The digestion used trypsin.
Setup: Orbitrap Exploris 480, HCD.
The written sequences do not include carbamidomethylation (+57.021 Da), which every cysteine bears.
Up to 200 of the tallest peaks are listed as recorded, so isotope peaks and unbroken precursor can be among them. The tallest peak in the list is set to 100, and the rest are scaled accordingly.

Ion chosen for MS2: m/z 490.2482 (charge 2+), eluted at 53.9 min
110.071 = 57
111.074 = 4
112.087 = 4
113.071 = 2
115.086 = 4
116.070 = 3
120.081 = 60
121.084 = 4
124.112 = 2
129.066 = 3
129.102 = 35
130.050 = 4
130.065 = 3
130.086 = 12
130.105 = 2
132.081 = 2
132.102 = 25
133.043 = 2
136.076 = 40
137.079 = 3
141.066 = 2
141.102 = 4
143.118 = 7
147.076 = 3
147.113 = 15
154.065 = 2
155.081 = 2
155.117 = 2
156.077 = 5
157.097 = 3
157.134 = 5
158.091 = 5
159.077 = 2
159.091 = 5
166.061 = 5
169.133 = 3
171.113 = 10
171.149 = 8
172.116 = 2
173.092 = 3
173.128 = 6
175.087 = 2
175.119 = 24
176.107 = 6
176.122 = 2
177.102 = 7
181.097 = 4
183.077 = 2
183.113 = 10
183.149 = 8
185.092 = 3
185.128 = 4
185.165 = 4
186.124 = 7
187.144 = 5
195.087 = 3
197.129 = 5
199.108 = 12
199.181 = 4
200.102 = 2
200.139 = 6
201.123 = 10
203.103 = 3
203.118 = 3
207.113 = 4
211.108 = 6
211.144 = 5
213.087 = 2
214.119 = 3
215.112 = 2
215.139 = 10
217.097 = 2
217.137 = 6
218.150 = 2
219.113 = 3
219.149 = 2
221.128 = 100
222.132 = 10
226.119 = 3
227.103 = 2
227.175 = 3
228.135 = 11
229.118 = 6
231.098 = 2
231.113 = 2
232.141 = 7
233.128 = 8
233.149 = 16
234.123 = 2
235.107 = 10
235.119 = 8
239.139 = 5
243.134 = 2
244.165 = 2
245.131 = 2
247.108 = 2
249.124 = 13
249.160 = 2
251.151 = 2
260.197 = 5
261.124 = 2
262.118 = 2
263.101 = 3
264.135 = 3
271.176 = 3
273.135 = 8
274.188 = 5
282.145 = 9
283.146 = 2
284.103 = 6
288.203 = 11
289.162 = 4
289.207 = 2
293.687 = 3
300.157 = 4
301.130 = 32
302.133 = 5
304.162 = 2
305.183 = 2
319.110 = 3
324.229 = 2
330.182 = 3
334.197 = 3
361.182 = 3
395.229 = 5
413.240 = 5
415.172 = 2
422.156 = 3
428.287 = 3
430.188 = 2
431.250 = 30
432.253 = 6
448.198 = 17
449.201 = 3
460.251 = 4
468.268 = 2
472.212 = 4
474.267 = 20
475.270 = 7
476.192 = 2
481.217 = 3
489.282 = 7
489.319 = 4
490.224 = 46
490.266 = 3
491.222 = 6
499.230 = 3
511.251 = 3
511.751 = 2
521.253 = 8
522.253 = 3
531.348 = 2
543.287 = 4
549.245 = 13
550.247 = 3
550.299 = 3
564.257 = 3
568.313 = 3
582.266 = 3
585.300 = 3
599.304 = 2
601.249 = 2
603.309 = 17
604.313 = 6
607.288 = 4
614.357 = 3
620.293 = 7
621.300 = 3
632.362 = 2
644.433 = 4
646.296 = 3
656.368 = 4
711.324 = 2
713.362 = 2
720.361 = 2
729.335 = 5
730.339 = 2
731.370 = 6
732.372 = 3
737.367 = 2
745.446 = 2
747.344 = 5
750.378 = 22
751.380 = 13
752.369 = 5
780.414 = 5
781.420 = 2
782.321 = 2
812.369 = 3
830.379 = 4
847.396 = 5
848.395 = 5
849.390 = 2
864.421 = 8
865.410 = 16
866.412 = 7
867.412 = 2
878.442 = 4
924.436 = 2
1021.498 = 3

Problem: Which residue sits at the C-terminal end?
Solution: Residue: leucine or isoleucine (L/I).

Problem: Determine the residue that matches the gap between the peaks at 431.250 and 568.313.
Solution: The two peaks differ by 137.063; this matches histidine (H), residue mass 137.059.

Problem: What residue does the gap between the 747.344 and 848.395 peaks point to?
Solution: A gap of 101.051 fits threonine (T), residue mass 101.048.

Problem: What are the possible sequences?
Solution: {"TFYHPTTL": "95%"}

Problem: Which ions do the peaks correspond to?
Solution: [(132.10, "y1"), (233.15, "y2"), (334.20, "y3"), (431.25, "y4"), (568.31, "y5"), (731.37, "y6"), (878.44, "y7"), (249.12, "b2"), (549.25, "b4"), (646.30, "b5"), (747.34, "b6"), (848.40, "b7"), (215.14, "y2-18"), (413.24, "y4-18"), (550.30, "y5-18"), (713.36, "y6-18"), (231.11, "b2-18"), (729.34, "b6-18"), (830.38, "b7-18"), (221.13, "a2"), (521.25, "a4"), (282.15, "internal PTT-18"), (300.16, "internal PTT"), (448.20, "internal FYH"), (499.23, "internal YHPT"), (110.07, "imm H"), (120.08, "imm F"), (136.08, "imm Y"), (111.07, "imm H M+1"), (121.08, "imm F M+1"), (137.08, "imm Y M+1"), (222.13, "a2 M+1"), (283.15, "internal PTT-18 M+1"), (432.25, "y4 M+1"), (449.20, "internal FYH M+1"), (522.25, "a4 M+1"), (550.25, "b4 M+1"), (730.34, "b6-18 M+1"), (732.37, "y6 M+1")]

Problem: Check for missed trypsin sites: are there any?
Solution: The peptide contains none.

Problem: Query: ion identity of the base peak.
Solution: m/z 221.128 = a2; the first 2 residues (TF), charge 1+, minus CO.

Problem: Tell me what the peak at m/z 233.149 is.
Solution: m/z 233.149 is labelled y2, which refers to the last 2 residues (TL), charge 1+.